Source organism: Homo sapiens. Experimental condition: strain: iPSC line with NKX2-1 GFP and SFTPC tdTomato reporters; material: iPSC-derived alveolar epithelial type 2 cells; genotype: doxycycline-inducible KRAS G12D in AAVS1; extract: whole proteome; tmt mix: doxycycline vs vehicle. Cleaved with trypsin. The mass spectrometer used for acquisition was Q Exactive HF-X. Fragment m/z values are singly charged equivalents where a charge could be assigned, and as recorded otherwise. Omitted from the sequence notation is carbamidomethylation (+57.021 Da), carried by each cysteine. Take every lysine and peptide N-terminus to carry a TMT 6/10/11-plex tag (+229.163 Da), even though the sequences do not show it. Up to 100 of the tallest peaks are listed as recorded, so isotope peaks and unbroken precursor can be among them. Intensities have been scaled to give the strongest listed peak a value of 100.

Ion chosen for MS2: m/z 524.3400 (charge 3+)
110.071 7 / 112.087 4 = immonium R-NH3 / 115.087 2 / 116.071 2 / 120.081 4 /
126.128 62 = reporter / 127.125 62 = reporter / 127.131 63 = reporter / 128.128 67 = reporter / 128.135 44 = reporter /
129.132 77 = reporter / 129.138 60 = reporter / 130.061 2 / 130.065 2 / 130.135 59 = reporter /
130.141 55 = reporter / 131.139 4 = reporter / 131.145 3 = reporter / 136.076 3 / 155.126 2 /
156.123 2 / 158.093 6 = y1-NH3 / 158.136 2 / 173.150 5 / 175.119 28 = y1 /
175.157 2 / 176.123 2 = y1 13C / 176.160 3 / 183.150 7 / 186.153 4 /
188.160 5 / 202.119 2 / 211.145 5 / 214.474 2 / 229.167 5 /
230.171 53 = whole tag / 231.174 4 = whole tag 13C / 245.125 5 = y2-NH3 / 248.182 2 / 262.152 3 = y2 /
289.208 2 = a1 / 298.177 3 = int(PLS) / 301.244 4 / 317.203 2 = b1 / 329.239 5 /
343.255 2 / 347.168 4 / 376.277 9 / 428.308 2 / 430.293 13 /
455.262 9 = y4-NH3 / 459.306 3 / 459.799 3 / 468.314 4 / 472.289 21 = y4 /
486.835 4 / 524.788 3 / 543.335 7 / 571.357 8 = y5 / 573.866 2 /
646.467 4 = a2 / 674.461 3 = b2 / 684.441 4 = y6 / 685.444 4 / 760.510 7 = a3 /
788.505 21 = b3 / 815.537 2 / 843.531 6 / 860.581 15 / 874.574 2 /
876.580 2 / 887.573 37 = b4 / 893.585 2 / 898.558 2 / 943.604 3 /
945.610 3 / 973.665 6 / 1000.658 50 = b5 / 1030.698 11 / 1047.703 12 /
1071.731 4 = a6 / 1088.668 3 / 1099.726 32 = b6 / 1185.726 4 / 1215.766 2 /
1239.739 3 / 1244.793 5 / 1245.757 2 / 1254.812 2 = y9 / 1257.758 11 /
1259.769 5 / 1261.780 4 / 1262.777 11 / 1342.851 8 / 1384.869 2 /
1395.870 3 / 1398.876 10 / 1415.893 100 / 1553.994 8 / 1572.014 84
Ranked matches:
* SKNVLVPLSR	almost certain
Chemical formula: C65[13C]8H129N17[15N]2O18; Monoisotopic mass: 1569.9972 Da; Error: +0.6 ppm; Share of listed intensity explained: 65%; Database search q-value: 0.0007; Organism: Homo sapiens; Measured neutral mass: 1569.998 Da; Order not fixed by the main ion series: P7-L8